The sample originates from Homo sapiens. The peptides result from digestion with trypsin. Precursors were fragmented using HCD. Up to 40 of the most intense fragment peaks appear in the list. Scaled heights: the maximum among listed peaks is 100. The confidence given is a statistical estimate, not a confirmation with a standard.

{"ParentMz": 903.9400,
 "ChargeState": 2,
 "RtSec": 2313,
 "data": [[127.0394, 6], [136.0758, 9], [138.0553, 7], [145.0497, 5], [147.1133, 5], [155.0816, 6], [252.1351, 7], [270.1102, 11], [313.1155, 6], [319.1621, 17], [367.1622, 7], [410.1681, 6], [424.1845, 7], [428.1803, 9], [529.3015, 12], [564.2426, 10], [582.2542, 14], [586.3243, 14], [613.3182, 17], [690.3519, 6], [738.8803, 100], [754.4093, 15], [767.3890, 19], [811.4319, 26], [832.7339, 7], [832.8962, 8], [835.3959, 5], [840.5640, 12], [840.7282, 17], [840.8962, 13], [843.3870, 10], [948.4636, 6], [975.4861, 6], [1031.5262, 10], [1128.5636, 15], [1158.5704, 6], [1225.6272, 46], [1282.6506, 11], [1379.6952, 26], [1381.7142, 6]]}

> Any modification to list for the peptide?
Nope.

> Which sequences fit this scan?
{"GDTGPPGPPGYGPAGPIGDK": "99%"}

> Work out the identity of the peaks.
| m/z | ion |
|---|---|
| 738.8803 | y16++ |
| 1225.6272 | y13 |
| 811.4319 | y9 |
| 1379.6952 | y15 |
| 767.3890 | y17++ |
| 319.1621 | y3 |
| 613.3182 | y13++ |
| 1128.5636 | y12 |
| 754.4093 | y8 |
| 586.3243 | y6 |
| 582.2542 | b7 |
| 529.3015 | y5 |
| 1282.6506 | y14 |
| 1031.5262 | y11 |
| 564.2426 | b7-H2O |
| 428.1803 | b5 |
| 136.0758 | imm(Y) |
| 252.1351 | internal-GPP |
| 410.1681 | b5-H2O |
| 690.3519 | y15++ |
| 155.0816 | internal-GP |
| 313.1155 | b4-H2O |
| 147.1133 | y1 |

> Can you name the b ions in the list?
b5 and b7.

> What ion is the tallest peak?
That peak, m/z 738.8803, is y16++: the last 16 residues (PPGPPGYGPAGPIGDK), charge 2+.

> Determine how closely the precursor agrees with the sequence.
Calc. m/z 903.9365, error +3.9 ppm.

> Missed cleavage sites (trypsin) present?
No missed sites.